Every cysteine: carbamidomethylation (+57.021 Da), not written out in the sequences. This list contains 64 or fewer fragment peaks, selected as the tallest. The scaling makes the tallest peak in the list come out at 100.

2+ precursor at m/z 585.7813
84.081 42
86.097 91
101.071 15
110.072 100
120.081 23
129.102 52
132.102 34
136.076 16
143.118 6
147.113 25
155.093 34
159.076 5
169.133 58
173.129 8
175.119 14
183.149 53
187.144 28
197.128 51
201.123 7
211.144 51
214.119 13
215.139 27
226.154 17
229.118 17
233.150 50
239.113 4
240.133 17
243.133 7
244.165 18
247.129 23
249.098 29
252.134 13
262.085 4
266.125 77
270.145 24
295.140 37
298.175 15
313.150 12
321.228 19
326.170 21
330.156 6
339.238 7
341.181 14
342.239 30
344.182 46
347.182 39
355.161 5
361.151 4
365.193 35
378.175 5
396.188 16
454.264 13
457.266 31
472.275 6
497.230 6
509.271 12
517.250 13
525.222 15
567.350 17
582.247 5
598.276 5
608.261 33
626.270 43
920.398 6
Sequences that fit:
1. HQVCTPGGTTI: secure, 99%
PTMs: only the fixed ones
Calculated monoisotopic mass: 1169.5499 Da
Explained intensity: 39%
Bonds covered: 6 of 10
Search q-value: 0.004
From protein: Pyrroline-5-carboxylate reductase (PRO3, P32263)
Species: Saccharomyces cerevisiae
Order taken from the database: H1-Q2, P6-T9
Peak identities:
86.097,imm. L/I
101.071,imm. Q
110.072,imm. H
132.102,y1
215.139,y2-H2O
233.150,y2
249.098,b2-NH3
266.125,b2
313.150,internal-TPGG
347.182,b3-H2O
365.193,b3
497.230,a4
525.222,b4
598.276,a5
608.261,b5-H2O
626.270,b5
920.398,b9-H2O

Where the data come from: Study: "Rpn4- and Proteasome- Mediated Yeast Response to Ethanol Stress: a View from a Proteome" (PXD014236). Sample: Saccharomyces cerevisiae. Cells lysed by sonication in ProteaseMAX, reduced, alkylated, trypsin digested, desalted on Oasis HLB. Nano LC C18 (120 min gradient) on Q Exactive HF, DDA top 15. Sample conditions: medium: YPD. Cleavage enzyme: trypsin. Instrument for these spectra: Q Exactive HF.